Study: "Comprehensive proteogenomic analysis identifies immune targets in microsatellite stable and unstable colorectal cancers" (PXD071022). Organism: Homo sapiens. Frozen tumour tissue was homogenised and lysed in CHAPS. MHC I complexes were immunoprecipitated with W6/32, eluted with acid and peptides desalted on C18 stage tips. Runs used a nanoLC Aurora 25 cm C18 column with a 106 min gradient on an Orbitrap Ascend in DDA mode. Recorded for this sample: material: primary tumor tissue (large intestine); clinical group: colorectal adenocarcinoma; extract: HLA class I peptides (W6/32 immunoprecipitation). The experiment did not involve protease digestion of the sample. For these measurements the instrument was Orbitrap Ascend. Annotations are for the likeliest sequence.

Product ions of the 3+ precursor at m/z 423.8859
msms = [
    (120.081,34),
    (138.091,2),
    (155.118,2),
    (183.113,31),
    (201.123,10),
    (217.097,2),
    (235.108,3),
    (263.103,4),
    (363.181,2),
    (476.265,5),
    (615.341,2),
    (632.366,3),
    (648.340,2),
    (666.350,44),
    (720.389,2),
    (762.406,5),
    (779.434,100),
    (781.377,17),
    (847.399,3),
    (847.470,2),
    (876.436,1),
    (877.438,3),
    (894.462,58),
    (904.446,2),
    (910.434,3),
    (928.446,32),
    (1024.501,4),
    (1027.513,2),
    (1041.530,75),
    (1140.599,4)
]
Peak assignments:
- 120.081: imm. F
- 201.123: a2
- 235.108: internal FD-CO
- 263.103: internal FD
- 476.265: y4
- 615.341: y5-NH3
- 632.366: y5
- 762.406: y6-NH3
- 779.434: y6
- 877.438: y7-NH3
- 894.462: y7
- 1024.501: y8-NH3
- 1041.530: y8
- 1140.599: y9
First choice: EVFDFRGMRL (almost certain, 99%)
Modified residues: none
Formula: C57H88N16O15S
Calculated monoisotopic mass: 1268.6336 Da
Precursor mass error: +1.8 ppm
Bond coverage: 6 of 9
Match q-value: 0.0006
Protein's organism: Homo sapiens
Precursor neutral mass: 1268.636 Da